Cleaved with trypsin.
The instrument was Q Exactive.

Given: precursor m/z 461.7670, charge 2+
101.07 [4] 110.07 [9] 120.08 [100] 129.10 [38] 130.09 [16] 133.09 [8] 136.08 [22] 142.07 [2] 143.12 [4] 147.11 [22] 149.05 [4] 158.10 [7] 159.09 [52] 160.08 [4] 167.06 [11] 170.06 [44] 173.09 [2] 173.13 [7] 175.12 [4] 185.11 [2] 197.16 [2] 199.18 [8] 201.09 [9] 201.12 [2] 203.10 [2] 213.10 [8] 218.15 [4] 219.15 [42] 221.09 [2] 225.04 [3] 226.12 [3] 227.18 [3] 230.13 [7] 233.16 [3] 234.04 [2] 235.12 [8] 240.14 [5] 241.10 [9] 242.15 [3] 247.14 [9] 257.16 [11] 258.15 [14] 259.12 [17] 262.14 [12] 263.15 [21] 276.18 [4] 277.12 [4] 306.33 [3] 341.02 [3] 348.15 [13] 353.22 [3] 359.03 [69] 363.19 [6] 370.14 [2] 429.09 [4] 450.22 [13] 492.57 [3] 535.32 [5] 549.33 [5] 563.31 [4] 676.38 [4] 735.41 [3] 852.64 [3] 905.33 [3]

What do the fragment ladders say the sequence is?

Since the precursor at m/z 461.7670 has charge 2+, its neutral mass is 921.519 Da.

y-ion series, C-terminus onward, starting at 19.018 (water plus a proton):
y1 147.11: +128.09 = K
y2 262.14: +115.03 = D
y3 363.19: +101.05 = T
y4 450.22: +87.03 = S
y5 563.31: +113.09 = L/I
y6 676.38: +113.07 = L/I
From the final y ion to the whole peptide (MH+): 246.15 = maybe F + V; order not shown

Together the steps give [246.15]LLSTDK, with each open stretch written as its mass. Any L could be I.

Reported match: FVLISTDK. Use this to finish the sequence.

246.15 = FV (calculated 246.137)
Calculated mass 921.517 Da; observed 921.519 Da.

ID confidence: firm, 99%
Ions assigned:
m/z 120.08: imm. F
m/z 219.15: a2
m/z 129.10: y1-H2O
m/z 147.11: y1
m/z 130.09: y1-NH3
m/z 450.22: y4
m/z 262.14: y2
m/z 247.14: b2
m/z 363.19: y3
m/z 563.31: y5
m/z 676.38: y6